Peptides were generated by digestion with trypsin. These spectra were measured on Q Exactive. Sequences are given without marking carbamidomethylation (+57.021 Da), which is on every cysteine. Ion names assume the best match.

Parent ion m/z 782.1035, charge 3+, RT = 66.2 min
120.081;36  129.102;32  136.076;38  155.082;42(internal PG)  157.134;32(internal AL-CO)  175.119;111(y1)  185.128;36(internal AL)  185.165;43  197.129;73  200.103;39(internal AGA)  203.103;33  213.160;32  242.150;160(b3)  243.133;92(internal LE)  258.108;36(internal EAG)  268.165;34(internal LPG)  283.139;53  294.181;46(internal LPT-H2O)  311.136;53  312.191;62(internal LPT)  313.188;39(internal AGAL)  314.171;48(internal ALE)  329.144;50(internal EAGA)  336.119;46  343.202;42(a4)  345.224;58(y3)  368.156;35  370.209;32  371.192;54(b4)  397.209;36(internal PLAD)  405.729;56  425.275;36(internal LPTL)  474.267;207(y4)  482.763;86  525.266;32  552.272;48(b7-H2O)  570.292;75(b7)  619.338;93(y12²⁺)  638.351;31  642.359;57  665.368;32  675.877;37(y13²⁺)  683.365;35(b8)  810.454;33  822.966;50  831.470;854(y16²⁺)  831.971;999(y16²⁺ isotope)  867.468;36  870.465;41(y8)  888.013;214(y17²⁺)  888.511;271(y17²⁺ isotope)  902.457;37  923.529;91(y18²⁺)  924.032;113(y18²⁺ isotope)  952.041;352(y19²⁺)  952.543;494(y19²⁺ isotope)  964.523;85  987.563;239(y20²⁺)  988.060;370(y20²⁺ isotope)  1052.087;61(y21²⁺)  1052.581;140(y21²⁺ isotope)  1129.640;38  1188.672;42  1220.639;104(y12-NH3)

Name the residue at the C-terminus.
R, that is, arginine.

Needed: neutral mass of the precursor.
By the relation M = (m/z − 1.00728) × 3, M is 2343.289 Da.

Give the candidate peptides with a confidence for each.
GALEAGALPTLLPGGRPLADEVAR
Confidence: 99%

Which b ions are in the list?
b3, b4, b7 and b8.

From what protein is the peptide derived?
NADH-quinone oxidoreductase subunit G (nuoG, P9WIV9), residues 511 to 534.

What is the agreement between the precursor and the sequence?
The deviation from the calculated m/z of 782.1043 is -1.0 ppm.